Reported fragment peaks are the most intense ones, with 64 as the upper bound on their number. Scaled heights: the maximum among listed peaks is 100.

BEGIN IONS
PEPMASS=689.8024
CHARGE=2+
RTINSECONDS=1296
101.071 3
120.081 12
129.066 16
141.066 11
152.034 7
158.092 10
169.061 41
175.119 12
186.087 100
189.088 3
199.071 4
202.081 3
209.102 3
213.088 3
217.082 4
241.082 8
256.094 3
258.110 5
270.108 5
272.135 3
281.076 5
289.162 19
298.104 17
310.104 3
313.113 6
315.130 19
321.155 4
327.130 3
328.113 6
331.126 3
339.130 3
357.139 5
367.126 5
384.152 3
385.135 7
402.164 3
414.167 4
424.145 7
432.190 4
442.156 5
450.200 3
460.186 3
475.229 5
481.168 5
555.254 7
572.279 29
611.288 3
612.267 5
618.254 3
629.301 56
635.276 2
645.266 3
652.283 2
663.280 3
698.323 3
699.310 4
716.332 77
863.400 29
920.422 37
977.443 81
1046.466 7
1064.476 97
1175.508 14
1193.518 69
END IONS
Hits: {"GQESGGFSGPGENR": 0.99}
Theoretical neutral mass: 1377.5909 Da
Precursor error: -0.5 ppm
Matched intensity: 86%
Cleavages seen: 11 of 13
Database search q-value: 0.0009
Source protein: RNA-binding protein EWS (EWSR1, Q01844)
Protein's organism: Homo sapiens
Neutral mass: 1377.590 Da
Specificity: one end was not made by the enzyme
Order not fixed by the main ion series: G1-Q2, G11-E12
Fragment matches: 101.07 (imm(Q)) | 120.08 (imm(F)) | 158.09 (a2) | 169.06 (b2-NH3) | 175.12 (y1) | 186.09 (b2) | 189.09 (internal ES-CO) | 199.07 (internal ES-H2O) | 202.08 (internal SGG) | 217.08 (internal ES) | 258.11 (internal QE) | 272.14 (y2-NH3) | 289.16 (y2) | 298.10 (b3-NH3) | 315.13 (b3) | 331.13 (internal ESGG) | 384.15 (b4-H2O) | 385.14 (b4-NH3) | 402.16 (b4) | 442.16 (b5-NH3) | 475.23 (y4) | 555.25 (y5-NH3) | 572.28 (y5) | 611.29 (y6-H2O) | 629.30 (y6) | 635.28 (a7) | 645.27 (b7-H2O) | 652.28 (y13-H2O 2+) | 663.28 (b7) | 698.32 (y7-H2O) | 699.31 (y7-NH3) | 716.33 (y7) | 863.40 (y8) | 920.42 (y9) | 977.44 (y10) | 1046.47 (y11-H2O) | 1064.48 (y11) | 1175.51 (y12-H2O) | 1193.52 (y12)

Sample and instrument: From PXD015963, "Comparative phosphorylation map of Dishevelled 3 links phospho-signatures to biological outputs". Sample: Homo sapiens. The digest was prepared with trypsin. Acquisition: HCD on LTQ Orbitrap Elite.